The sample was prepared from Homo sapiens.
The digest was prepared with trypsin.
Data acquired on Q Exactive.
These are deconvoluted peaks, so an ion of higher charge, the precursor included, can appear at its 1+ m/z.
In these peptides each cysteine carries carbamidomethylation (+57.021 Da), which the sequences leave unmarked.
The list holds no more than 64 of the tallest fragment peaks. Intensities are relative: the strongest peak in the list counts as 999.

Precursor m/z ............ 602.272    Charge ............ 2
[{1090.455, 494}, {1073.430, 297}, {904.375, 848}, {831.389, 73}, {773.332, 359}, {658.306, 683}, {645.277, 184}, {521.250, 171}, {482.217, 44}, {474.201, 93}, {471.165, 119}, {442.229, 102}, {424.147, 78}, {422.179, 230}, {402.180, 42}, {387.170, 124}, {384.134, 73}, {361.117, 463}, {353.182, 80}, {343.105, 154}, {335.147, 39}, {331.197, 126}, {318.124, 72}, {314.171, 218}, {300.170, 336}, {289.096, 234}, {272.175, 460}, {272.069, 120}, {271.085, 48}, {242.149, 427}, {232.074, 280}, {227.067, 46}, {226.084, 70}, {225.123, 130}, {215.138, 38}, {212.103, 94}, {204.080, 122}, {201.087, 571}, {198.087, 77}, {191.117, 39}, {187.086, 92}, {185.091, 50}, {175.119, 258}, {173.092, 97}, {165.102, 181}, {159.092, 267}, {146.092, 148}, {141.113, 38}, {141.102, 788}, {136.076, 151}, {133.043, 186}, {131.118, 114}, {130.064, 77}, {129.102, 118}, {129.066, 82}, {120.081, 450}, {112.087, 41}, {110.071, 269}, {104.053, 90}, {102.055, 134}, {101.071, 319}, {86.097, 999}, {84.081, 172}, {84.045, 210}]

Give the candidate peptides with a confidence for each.
IWMDHVSCR (prob. 0.99)

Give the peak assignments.
86.097: L/I immonium; 904.375: y7; 658.306: y5; 1090.455: y8; 272.175: a2; 773.332: y6; 300.170: b2; 1073.430: y8-NH3; 110.071: H immonium; 159.092: W immonium; 175.119: y1; 422.179: y3; 133.043: C(cam) immonium; 521.250: y4; 387.170: y6^2+; 104.053: M immonium; 384.134: int(MDH); 318.124: y2-NH3; 112.087: R-NH3 immonium; 335.147: y2

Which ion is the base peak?
The m/z 86.097 peak is L/I immonium, meaning the immonium ion of leucine or isoleucine.

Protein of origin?
Scavenger receptor cysteine-rich type 1 protein M130 (CD163, Q86VB7), residues 113 to 121.